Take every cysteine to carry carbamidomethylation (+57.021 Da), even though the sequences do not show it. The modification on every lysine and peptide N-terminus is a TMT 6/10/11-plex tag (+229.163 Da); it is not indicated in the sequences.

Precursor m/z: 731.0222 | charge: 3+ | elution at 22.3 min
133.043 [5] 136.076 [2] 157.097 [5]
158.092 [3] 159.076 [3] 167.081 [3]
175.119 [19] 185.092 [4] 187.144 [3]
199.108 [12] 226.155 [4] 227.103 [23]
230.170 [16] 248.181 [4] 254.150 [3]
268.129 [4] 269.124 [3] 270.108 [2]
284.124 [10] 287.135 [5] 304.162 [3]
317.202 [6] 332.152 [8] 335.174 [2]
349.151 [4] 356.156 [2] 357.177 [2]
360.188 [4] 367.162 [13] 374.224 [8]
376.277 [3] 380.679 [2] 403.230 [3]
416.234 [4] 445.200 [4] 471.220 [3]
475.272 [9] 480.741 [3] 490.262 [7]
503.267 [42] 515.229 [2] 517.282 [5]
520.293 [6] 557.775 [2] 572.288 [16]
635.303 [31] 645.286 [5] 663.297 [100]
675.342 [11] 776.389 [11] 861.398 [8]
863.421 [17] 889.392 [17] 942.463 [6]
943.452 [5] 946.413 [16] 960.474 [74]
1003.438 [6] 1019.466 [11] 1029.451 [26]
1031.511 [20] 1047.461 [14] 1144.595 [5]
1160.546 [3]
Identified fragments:
* 175.119 = y1 +R
* 304.162 = y2 +E
* 403.230 = y3 +V
* 490.262 = y4 +S
* 675.342 = y6 +GQ
* 776.389 = y7 +T
* 863.421 = y8 +S
* 960.474 = y9 +P
* 480.741 = y9(2+)
* 1031.511 = y10 +A
* 1144.595 = y11 +L
* 317.202 = b1 +S
* 374.224 = b2 +G
* 503.267 = b3 +E
* 663.297 = b4 +C
* 889.392 = b6 +PE
* 946.413 = b7 +G
* 1047.461 = b8 +T
* 1160.546 = b9 +L
* 158.092 = y1-NH3
* 287.135 = y2-NH3
* 942.463 = y9-H2O
* 943.452 = y9-NH3
* 645.286 = b4-H2O
* 1029.451 = b8-H2O
* 475.272 = a3
* 635.303 = a4
* 861.398 = a6
* 1019.466 = a8
* 157.097 = internal PS-CO
* 159.076 = internal GT
* 167.081 = internal PS-H2O
* 185.092 = internal PS
* 199.108 = internal PE-CO
* 227.103 = internal PE
* 284.124 = internal PEG
* 357.177 = internal APST
* 471.220 = internal PSTGQ
* 133.043 = imm C(cam)
* 230.170 = whole tag
Putative IDs:
1. SGECPEGTLAPSTGQSVER, near certain
Formula: C86[13C]4H148N25[15N]O35S
Intensity explained: 84%
Bonds covered: 16 of 18
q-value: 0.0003
Source protein: Vacuolar fusion protein MON1 homolog (Mon1a, B1WC06)
Organism: Rattus norvegicus
Observed mass: 2190.045 Da

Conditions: The sample was obtained from Rattus norvegicus. Sample conditions: material: whole brain. The sample was digested using trypsin. Fragmentation by HCD; spectra measured on Orbitrap Fusion.